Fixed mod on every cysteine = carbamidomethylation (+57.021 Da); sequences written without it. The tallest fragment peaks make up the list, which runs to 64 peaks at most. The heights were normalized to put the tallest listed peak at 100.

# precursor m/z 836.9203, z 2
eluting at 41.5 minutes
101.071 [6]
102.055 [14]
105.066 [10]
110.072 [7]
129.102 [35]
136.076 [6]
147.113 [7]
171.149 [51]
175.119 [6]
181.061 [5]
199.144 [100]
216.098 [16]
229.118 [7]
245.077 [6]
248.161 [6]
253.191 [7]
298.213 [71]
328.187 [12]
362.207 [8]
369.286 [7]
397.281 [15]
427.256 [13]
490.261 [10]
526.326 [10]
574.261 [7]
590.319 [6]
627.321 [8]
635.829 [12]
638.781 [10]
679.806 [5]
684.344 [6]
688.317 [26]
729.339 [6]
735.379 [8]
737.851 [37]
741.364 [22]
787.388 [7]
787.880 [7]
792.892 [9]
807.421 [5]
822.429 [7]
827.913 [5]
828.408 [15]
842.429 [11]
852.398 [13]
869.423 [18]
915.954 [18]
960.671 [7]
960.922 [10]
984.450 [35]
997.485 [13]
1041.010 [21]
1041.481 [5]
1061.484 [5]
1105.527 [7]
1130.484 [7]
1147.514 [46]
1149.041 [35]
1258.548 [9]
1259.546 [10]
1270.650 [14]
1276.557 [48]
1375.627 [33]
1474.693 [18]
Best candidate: VVVVEYDQGGHQNTK (99%)
Monoisotopic mass: 1671.8216 Da
Precursor mass error: +2.6 ppm
Matched intensity: 77%
Bond coverage: 14 of 14
Precursor neutral mass: 1671.826 Da
Fragment annotation:
ion	m/z
y1	147.11
y2	248.16
y3	362.21
y4	490.26
y5	627.32
y6	684.34
y7	741.36
y8	869.42
y9	984.45
y10	1147.51
y10 2+	574.26
y11	1276.56
y11 2+	638.78
y12	1375.63
y12 2+	688.32
y13	1474.69
y13 2+	737.85
y14 2+	787.39
b2	199.14
b3	298.21
b4	397.28
b5	526.33
y1-H2O	129.10
y8-NH3	852.40
y10-NH3	1130.48
y11-H2O	1258.55
y12-NH3 2+	679.81
y13-NH3 2+	729.34
a2	171.15
a4	369.29
precursor-H2O 2+	827.91
precursor-NH3 2+	828.41
int. NT	216.10
int. VE	229.12
int. VVE	328.19
int. VVVE	427.26
immonium Q	101.07
immonium E	102.06
immonium H	110.07
immonium Y	136.08
y11-H2O iso1	1259.55

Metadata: Recorded for this sample: material: tempeh; extract: SDS lysate, S-Trap tryptic peptides. For digestion, trypsin was used. Setup: Orbitrap Exploris 480, HCD.